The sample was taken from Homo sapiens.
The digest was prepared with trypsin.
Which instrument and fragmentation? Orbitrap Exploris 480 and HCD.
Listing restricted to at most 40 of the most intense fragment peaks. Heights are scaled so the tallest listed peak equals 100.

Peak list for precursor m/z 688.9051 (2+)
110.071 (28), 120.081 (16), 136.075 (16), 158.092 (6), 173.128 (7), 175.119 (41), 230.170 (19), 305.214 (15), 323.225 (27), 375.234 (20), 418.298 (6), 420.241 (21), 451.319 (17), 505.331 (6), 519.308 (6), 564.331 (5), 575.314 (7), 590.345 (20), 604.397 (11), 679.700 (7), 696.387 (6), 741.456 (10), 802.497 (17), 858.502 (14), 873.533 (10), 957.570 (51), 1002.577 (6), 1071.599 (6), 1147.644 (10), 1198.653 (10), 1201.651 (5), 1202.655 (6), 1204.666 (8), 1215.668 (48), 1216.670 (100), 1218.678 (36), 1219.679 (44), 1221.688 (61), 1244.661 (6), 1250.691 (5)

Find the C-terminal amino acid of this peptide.
R (arginine).

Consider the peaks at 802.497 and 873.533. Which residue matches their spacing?
The spacing comes out at 71.036. That corresponds to alanine (A), residue mass 71.037.

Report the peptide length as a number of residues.
It has 10 residues.

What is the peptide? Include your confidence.
[TMTpro]-DVAVIAESIR (confidence 0.99)

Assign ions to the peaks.
y1-NH3 158.092
y1 175.119
intact tag 305.214
y3 375.234
b1 420.241
b2 519.308
y5 575.314
b3 590.345
b5 802.497
y8 858.502
b6 873.533
y9 957.570
b7 1002.577
b8-H2O 1071.599

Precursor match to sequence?
theoretical_mz=688.9071; error=-2.8 ppm.